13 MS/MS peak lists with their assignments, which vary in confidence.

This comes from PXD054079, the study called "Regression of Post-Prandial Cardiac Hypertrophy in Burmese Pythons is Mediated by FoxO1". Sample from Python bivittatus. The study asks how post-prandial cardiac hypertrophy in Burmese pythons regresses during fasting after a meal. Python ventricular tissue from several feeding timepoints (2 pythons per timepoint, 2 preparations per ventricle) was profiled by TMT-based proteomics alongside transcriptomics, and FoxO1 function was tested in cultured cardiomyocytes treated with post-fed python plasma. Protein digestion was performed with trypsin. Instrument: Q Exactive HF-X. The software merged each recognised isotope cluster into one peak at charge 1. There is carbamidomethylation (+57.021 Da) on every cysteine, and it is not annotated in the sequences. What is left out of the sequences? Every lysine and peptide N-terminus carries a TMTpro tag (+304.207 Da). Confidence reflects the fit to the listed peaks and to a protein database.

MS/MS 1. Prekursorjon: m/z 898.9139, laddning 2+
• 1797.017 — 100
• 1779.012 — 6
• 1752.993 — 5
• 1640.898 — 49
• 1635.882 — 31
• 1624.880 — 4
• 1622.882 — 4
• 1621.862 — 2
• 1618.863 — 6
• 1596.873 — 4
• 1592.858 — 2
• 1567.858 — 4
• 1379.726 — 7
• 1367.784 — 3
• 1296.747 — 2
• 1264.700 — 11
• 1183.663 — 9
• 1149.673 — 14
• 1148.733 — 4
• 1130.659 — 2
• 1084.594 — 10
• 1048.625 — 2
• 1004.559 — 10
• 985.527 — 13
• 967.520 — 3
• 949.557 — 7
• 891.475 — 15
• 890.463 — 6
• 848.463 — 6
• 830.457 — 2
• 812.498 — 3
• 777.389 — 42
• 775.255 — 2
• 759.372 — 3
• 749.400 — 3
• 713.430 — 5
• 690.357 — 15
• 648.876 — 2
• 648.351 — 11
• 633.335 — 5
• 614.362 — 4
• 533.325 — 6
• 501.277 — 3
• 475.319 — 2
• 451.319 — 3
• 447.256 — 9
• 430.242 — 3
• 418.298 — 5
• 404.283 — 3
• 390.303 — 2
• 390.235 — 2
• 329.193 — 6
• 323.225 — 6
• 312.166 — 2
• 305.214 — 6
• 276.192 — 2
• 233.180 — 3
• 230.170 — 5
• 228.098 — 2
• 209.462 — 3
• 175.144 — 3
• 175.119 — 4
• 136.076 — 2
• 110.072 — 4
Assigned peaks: no assignments
Candidates, best first: none found

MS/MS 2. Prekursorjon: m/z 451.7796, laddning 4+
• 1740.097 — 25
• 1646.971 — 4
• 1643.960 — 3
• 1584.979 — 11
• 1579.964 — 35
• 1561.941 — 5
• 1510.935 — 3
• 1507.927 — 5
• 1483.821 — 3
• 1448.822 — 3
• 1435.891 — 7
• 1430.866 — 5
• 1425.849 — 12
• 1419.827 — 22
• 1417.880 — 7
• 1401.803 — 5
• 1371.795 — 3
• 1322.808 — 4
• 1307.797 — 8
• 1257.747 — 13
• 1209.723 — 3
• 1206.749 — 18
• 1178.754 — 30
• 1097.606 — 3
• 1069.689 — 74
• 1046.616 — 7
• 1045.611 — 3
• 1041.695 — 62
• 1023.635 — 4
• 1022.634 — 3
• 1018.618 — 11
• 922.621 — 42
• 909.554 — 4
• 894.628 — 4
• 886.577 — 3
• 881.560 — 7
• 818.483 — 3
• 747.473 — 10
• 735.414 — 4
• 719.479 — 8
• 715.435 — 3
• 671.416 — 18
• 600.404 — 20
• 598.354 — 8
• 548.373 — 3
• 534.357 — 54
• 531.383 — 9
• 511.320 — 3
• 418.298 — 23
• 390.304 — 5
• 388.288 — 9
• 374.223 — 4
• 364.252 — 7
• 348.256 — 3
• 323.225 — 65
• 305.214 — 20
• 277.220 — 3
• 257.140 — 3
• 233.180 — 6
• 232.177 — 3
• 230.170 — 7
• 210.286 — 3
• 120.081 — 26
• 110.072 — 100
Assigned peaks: no assignments
Candidates, best first: unidentified

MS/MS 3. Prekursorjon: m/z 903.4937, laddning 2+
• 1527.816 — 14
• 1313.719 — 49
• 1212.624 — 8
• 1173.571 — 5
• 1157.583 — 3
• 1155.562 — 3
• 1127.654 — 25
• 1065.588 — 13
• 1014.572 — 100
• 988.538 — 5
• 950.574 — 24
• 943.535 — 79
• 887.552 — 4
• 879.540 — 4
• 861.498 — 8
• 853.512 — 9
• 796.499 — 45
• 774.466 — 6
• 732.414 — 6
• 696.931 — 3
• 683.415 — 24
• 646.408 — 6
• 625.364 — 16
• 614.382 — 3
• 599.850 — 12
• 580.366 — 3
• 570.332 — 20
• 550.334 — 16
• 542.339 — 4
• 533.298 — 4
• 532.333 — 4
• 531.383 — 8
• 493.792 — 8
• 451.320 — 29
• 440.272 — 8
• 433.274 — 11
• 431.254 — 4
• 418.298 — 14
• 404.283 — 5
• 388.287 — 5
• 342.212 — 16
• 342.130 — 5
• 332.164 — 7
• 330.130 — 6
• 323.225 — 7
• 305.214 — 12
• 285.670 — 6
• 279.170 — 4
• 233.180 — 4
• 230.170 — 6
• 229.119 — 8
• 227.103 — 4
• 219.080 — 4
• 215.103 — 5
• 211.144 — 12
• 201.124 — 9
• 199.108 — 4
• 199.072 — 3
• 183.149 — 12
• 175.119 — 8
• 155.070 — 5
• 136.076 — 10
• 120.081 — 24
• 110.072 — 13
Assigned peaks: no assignments
Candidates, best first: no confident match

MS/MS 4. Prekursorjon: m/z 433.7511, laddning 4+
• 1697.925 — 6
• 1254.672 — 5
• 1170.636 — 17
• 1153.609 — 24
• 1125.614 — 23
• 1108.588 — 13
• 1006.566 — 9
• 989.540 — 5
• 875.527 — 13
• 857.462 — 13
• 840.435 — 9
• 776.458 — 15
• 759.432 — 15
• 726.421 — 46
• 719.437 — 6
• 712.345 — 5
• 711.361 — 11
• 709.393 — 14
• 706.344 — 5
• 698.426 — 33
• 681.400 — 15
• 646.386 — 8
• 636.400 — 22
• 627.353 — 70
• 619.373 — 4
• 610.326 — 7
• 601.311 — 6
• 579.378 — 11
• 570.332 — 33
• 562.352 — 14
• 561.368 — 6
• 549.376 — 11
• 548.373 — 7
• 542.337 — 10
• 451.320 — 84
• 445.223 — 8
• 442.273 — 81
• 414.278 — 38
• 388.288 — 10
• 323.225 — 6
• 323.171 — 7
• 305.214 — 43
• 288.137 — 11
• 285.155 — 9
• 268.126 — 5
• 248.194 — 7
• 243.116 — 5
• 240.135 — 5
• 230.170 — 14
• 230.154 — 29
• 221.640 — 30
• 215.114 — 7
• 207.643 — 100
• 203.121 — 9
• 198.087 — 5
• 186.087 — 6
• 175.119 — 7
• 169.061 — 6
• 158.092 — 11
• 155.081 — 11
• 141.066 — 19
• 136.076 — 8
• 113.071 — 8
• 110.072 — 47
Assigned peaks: no assignments
Candidates, best first: not identified

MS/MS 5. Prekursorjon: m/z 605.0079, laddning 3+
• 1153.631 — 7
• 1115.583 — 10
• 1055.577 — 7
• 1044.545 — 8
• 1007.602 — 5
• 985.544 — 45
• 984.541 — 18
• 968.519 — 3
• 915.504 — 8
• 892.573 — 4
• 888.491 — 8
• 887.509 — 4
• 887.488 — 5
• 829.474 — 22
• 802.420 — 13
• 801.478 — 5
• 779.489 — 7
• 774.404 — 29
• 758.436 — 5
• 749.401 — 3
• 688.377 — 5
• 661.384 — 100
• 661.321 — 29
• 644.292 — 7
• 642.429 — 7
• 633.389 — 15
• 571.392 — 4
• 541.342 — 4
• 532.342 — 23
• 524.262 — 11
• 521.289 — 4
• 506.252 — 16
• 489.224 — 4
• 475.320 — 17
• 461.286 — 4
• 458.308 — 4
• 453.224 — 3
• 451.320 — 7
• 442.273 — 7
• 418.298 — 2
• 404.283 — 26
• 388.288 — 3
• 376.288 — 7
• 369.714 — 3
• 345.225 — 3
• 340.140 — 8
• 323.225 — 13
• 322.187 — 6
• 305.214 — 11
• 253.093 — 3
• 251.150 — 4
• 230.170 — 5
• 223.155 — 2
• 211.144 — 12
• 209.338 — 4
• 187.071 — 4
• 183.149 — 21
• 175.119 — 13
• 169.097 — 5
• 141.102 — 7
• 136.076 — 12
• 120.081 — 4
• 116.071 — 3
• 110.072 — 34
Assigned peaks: no assignments
Candidates, best first: not identified

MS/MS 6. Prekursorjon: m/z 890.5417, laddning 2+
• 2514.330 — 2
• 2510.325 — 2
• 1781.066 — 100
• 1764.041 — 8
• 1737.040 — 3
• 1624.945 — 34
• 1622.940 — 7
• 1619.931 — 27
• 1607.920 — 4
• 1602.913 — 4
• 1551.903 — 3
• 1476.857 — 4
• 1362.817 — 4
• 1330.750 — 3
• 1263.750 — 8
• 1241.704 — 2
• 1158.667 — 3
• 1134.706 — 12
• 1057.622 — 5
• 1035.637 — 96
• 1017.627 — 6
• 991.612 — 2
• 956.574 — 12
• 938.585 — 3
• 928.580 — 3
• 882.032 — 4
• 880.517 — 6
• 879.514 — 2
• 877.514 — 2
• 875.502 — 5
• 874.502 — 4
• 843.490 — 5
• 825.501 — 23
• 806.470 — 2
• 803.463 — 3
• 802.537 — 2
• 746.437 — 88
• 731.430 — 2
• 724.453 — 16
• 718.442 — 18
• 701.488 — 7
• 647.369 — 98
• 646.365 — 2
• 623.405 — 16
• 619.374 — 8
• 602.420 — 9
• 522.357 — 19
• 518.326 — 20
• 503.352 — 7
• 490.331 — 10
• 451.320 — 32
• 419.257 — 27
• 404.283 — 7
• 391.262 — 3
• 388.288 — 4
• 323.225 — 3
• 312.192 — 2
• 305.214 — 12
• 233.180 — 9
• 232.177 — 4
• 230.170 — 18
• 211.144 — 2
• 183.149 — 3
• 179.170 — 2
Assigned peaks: no assignments
Candidates, best first: unidentified

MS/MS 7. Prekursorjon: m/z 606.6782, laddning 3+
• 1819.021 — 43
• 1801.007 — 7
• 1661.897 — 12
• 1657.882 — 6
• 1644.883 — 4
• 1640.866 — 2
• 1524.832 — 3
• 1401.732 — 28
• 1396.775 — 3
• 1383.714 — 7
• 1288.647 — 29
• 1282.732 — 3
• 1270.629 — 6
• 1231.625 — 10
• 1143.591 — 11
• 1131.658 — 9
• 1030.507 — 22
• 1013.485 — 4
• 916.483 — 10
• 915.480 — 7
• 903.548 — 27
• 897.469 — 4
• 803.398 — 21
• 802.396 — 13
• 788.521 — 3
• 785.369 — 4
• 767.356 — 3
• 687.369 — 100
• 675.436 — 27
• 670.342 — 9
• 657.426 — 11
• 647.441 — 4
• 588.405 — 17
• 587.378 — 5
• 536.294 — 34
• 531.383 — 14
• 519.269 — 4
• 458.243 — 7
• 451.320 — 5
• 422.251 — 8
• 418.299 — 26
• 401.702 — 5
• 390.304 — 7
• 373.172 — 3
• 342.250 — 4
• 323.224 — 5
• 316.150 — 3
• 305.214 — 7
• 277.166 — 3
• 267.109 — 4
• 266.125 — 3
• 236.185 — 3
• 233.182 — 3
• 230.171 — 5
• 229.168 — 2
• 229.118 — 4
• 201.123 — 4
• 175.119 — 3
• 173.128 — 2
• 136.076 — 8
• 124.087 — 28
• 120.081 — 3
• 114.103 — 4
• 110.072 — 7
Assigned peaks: no assignments
Candidates, best first: none found

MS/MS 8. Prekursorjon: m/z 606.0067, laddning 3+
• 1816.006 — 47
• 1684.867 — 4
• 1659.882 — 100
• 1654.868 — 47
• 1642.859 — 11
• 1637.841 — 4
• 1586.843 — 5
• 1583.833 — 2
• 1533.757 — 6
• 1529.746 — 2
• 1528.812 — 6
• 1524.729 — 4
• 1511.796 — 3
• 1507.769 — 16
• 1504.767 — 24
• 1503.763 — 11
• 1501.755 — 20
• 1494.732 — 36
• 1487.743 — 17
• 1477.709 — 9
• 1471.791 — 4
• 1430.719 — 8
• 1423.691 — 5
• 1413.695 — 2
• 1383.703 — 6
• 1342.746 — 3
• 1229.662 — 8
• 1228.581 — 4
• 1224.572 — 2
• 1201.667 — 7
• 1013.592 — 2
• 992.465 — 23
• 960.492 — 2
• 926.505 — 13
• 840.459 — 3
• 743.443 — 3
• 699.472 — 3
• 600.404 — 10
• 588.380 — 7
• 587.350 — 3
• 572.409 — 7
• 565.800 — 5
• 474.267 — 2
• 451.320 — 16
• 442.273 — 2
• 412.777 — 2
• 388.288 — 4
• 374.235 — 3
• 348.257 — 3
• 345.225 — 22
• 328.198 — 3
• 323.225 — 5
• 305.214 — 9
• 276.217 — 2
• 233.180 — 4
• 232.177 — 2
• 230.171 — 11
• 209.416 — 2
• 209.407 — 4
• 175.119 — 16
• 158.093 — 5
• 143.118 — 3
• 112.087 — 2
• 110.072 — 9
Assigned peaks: no assignments
Candidates, best first: unidentified

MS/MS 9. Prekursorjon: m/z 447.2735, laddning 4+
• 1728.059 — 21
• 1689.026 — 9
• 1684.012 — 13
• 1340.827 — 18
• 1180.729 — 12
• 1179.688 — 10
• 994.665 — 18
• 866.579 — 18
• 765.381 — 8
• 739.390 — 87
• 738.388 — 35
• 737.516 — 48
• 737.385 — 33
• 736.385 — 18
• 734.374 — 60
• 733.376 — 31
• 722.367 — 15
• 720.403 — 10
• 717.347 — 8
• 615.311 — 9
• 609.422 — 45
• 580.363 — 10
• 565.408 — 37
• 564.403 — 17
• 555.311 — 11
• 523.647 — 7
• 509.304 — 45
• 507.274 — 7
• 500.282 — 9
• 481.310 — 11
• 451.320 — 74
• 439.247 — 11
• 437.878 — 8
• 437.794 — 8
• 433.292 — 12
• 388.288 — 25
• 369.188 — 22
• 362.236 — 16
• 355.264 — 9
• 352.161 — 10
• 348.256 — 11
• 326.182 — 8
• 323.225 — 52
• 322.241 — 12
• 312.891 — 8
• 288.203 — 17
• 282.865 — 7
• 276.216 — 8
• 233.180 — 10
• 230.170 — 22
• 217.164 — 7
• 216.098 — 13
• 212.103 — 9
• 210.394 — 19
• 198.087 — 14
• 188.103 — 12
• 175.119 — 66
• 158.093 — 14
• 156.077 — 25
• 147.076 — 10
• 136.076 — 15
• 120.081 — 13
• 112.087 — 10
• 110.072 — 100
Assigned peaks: no assignments
Candidates, best first: none found

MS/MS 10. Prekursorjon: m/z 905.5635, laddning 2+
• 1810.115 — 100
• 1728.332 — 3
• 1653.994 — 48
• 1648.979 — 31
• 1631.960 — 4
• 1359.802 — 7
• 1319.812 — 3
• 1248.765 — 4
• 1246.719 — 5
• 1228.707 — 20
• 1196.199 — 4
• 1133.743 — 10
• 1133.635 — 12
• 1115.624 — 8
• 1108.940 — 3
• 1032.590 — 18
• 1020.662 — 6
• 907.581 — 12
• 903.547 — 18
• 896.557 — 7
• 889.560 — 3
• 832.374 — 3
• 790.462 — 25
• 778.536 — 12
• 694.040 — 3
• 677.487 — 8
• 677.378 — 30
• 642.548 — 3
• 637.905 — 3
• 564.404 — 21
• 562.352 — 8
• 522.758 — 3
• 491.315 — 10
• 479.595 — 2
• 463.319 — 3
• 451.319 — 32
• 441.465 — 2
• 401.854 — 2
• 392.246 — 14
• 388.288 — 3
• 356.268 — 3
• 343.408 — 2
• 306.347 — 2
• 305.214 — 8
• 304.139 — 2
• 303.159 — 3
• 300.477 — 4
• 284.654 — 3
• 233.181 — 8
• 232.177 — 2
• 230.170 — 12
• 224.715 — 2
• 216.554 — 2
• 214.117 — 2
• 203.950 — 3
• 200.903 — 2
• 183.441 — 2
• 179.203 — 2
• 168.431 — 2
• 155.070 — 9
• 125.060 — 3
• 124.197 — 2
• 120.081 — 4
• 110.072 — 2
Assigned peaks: 305.214 tag ion, 451.319 y1, 564.404 y2, 677.487 y3, 778.536 y4, 889.560 y5-NH3, 896.557 prec-H2O++, 1032.590 b6, 1115.624 b7-H2O, 1133.635 b7, 1133.743 y7, 1228.707 b8-H2O, 1246.719 b8, 1359.802 b9, 1810.115 prec
Candidates, best first:
* IMQRAQTLLK (0.75)
* another sequence or form (0.25)

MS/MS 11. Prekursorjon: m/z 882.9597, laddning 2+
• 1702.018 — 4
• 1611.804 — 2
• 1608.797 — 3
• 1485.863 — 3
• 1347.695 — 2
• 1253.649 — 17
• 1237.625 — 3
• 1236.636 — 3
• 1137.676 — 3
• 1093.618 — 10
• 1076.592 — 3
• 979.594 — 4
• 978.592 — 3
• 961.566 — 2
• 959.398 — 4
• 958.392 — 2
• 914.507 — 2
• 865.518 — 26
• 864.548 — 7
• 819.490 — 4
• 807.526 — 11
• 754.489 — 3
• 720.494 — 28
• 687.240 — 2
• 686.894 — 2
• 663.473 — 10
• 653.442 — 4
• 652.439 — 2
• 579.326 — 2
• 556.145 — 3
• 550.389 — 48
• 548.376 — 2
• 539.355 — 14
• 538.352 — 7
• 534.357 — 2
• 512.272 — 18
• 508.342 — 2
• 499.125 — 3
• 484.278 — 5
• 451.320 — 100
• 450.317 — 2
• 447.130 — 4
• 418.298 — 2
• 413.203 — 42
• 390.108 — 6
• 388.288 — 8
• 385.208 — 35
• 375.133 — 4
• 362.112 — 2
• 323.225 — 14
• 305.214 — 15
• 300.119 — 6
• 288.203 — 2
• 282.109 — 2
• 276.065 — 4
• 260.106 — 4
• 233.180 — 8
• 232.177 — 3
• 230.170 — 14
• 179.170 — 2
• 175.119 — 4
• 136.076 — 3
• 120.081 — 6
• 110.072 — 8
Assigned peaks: no assignments
Candidates, best first: not identified

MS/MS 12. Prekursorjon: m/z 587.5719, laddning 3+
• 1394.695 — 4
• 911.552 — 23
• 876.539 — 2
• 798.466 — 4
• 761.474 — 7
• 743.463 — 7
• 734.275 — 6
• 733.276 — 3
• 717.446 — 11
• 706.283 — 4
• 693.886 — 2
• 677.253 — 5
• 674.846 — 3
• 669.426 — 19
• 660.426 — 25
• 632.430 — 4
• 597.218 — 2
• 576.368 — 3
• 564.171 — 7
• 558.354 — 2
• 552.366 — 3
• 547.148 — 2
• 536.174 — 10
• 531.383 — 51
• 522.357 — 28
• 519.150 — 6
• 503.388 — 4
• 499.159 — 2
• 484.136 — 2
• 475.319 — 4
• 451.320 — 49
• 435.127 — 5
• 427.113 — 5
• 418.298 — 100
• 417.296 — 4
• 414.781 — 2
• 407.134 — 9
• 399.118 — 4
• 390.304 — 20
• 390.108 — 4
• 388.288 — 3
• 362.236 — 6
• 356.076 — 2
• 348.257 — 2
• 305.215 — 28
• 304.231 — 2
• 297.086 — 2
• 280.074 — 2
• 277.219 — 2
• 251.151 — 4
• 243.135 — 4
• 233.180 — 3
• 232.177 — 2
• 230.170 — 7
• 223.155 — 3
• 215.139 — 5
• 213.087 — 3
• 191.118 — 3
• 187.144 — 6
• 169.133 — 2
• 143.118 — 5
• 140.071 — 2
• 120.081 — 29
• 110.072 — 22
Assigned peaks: no assignments
Candidates, best first: unknown

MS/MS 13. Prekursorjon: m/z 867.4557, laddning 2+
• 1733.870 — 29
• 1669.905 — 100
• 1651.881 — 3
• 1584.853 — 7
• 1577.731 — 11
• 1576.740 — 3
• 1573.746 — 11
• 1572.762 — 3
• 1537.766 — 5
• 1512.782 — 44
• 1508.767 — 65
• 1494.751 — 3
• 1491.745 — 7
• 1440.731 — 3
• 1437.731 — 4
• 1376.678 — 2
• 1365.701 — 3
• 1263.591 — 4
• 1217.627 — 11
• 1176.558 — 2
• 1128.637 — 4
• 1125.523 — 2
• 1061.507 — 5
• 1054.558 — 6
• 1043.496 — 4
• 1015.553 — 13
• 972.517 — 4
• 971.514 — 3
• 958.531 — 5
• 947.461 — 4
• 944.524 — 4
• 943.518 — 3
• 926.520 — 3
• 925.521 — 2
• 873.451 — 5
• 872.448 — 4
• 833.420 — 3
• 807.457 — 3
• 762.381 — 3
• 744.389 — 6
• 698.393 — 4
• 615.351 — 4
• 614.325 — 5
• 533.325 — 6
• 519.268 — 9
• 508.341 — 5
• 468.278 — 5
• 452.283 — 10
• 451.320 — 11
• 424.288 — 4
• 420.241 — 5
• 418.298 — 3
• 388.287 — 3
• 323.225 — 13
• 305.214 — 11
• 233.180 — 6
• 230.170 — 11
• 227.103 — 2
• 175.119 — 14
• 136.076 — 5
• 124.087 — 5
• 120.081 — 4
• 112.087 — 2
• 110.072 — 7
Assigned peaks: no assignments
Candidates, best first: no reliable match